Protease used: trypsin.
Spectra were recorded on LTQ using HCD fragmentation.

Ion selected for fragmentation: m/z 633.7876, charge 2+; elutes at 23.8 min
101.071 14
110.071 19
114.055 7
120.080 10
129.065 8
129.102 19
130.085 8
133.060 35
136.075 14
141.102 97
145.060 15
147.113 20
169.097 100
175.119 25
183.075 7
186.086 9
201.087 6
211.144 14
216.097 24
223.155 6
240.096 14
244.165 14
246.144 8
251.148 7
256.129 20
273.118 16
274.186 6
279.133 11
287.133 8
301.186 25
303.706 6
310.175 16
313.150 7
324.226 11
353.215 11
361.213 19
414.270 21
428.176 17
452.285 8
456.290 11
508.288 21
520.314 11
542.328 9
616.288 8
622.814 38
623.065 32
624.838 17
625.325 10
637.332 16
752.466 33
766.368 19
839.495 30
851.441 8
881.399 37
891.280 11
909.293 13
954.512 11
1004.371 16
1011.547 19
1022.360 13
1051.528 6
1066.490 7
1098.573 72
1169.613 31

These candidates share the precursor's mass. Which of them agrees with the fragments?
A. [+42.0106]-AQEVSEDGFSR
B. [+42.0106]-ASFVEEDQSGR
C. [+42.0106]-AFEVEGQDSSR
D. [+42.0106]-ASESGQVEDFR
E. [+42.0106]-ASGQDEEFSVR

Option E. Matched b and y ions by option: 2 for A, 4 for B, 2 for C, 4 for D and 10 for E.

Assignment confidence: 90%
Annotated peaks: 881.399 is y7, 175.119 is y1, 508.288 is y4, 766.368 is y6, 361.213 is y3, 637.332 is y5, 240.096 is b3-18, 101.071 is immonium Q, 120.080 is immonium F, 183.075 is b2-18, 1066.490 is y9, 114.055 is b1, 274.186 is y2, 201.087 is b2